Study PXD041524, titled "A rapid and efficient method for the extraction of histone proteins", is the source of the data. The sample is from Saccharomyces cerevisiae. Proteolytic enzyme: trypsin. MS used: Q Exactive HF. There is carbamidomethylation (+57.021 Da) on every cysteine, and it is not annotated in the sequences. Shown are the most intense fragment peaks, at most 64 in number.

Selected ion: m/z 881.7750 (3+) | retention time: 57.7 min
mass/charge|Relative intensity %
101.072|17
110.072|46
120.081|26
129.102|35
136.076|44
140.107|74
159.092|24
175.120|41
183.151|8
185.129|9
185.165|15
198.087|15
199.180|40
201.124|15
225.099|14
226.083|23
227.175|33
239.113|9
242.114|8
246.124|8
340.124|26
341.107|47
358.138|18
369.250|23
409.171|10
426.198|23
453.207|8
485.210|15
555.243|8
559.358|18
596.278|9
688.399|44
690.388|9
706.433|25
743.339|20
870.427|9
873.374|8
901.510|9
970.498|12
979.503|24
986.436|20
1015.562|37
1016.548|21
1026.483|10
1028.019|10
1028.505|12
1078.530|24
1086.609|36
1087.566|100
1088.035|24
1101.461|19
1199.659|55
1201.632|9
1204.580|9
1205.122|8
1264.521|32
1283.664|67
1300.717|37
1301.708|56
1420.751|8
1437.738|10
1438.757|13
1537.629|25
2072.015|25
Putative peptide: QNDITDGK[Propionyl]DYHTLANNVESK[Propionyl]LR - 40%; or something unlisted - 60%
Measured neutral mass: 2642.303 Da
Ions assigned:
* 175.120 = y(1)
* 559.358 = y(4)
* 688.399 = y(5)
* 901.510 = y(7)
* 1015.562 = y(8)
* 1086.609 = y(9)
* 1199.659 = y(10)
* 1300.717 = y(11)
* 2072.015 = y(17)
* 358.138 = b(3)
* 1420.751 = y(12)-NH3
* 970.498 = y(16)-NH3++
* 1028.019 = y(17)-NH3++
* 1078.530 = y(18)-NH3++
* 225.099 = b(2)-H2O
* 226.083 = b(2)-NH3
* 340.124 = b(3)-H2O
* 341.107 = b(3)-NH3
* 453.207 = b(4)-H2O
* 555.243 = b(5)-NH3
* 101.072 = a(1)
* 110.072 = immonium H
* 136.076 = immonium Y